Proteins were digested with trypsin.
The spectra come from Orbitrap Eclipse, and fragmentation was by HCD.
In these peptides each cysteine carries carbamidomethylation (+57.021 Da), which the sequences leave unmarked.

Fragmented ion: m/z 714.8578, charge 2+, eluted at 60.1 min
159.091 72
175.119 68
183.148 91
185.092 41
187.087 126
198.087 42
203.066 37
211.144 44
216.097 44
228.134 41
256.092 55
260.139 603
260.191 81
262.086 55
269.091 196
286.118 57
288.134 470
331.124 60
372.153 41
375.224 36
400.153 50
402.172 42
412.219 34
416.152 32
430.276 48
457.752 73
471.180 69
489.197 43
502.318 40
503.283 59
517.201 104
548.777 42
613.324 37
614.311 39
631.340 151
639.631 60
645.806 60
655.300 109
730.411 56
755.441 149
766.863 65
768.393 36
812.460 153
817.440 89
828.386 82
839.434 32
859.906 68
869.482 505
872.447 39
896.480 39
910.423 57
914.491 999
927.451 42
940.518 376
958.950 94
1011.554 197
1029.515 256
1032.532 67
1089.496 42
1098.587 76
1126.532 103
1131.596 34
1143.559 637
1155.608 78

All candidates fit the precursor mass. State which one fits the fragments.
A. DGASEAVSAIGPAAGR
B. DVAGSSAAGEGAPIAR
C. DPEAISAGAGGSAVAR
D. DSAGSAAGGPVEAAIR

D, sequence DSAGSAAGGPVEAAIR.

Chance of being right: 99%
Peak labels:
| m/z | ion |
|---|---|
| 869.482 | y9 |
| 940.518 | y10 |
| 1011.554 | y11 |
| 812.460 | y8 |
| 755.441 | y7 |
| 1155.608 | y13 |
| 1098.587 | y12 |
| 471.180 | b6-H2O |
| 175.119 | y1 |
| 331.124 | b4 |
| 256.092 | b3-H2O |
| 430.276 | y4 |
| 216.097 | internal SAG |
| 489.197 | b6 |
| 198.087 | internal SAG-H2O |
| 203.066 | b2 |